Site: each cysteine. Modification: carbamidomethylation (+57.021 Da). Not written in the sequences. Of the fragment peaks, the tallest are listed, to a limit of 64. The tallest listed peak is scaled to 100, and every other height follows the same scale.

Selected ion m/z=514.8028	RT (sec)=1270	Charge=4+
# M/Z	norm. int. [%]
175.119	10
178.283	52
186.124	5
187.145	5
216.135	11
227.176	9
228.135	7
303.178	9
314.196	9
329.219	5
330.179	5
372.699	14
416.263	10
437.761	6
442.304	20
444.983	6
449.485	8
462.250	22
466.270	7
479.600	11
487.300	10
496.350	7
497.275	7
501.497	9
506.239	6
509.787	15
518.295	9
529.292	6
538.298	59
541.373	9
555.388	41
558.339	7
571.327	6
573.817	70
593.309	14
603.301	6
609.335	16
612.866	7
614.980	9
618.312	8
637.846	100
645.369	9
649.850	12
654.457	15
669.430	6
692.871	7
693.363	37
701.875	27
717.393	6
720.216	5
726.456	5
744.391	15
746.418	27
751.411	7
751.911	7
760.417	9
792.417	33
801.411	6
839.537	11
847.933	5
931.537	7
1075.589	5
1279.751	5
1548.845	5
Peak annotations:
175.12 y1 +R
303.18 y2 +Q
416.26 y3 +L
487.30 y4 +A
558.34 y5 +A
645.37 y6 +S
746.42 y7 +T
437.76 y8 2+ +K
931.54 y9 +G
466.27 y9 2+
509.79 y10 2+ +S
1075.59 y11 +G
538.30 y11 2+
573.82 y12 2+ +A
609.34 y13 2+ +A
637.85 y14 2+ +G
701.88 y15 2+ +Q
751.41 y16 2+ +V
216.14 b2 +SK
329.22 b3 +I
442.30 b4 +L
555.39 b5 +I
654.46 b6 +V
839.54 b8 +QG
529.29 y11-H2O 2+
692.87 y15-H2O 2+
693.36 y15-NH3 2+
186.12 GK internal
227.18 IL internal
228.14 VQ internal
330.18 GSGK internal
751.91 y16 2+ 13C
Rank 1: SKILIVQGAAGSGKTSAALQR (near certain)
Modifications: none
Precursor error: +1.0 ppm
Explained intensity: 64%
Bonds covered: 19 of 20
Observed mass: 2055.182 Da

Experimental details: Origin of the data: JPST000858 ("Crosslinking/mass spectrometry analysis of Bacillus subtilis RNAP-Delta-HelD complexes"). Conditions of this sample: organism: Bacillus subtilis; material: purified RNA polymerase complex; genotype: RNAP from helD and rpoE (delta) deletion strain; treatment: delta and HelD added; extract: SEC-enriched crosslinked peptides; fraction: SEC fraction 8. The digesting enzyme was trypsin. Instrument of acquisition: Orbitrap Fusion Lumos.